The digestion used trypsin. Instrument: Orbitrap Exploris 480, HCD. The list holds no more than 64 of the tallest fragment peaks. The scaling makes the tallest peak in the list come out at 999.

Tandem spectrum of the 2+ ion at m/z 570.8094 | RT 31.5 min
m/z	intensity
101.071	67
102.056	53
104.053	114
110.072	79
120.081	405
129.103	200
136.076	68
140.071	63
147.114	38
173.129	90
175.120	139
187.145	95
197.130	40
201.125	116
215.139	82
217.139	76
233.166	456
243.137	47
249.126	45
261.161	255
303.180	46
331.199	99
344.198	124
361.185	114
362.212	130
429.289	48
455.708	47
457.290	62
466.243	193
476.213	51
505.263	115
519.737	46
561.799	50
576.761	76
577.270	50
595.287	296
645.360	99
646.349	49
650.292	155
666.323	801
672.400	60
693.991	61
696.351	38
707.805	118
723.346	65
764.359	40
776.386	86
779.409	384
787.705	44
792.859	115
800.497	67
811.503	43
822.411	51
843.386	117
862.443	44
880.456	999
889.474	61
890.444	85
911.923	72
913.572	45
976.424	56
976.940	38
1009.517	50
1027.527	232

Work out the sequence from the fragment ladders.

Converting the precursor at m/z 570.8094 (2+) to neutral mass gives 1139.604 Da.

y series, read from the C-terminus, beginning at water plus a proton (19.018):
y1 175.120: +156.102 = R
y? 303.180: +128.060 = a mass that would fit Q, or A + G
y? 466.243: +163.063 = Y
y? 595.287: +129.044 = E
y? 666.323: +71.036 = A
y? 779.409: +113.086 = L/I
y? 880.456: +101.047 = T
y? 1027.527: +147.071 = F
Final y -> MH+: 113.08 = L/I

Beginning at a proton (1.007), read the b ions from the N-terminus:
b2 261.161: +260.154 = a mass that would fit F + L/I
b3 362.212: +101.051 = T

The steps fix LFTLAEY[128.060 Da]R, where a mass stands for residues that they leave open. L = Leu or Ile.

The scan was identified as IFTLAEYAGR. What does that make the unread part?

128.060 Da is AG, whose residues add up to 128.059.
Total: 1139.598 Da calculated, 1139.604 Da from the precursor.

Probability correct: 99%
Fragment annotation:
102.06: imm E
120.08: imm F
136.08: imm Y
175.12: y1
187.15: int(TL-28)
197.13: int(TL-18)
215.14: int(TL)
233.17: a2
249.13: int(FT)
261.16: b2
303.18: y3
344.20: b3-18
362.21: b3
466.24: y4
505.26: y9-18^2+
561.80: prec-18^2+
595.29: y5
666.32: y6
779.41: y7
862.44: y8-18
880.46: y8
1009.52: y9-18
1027.53: y9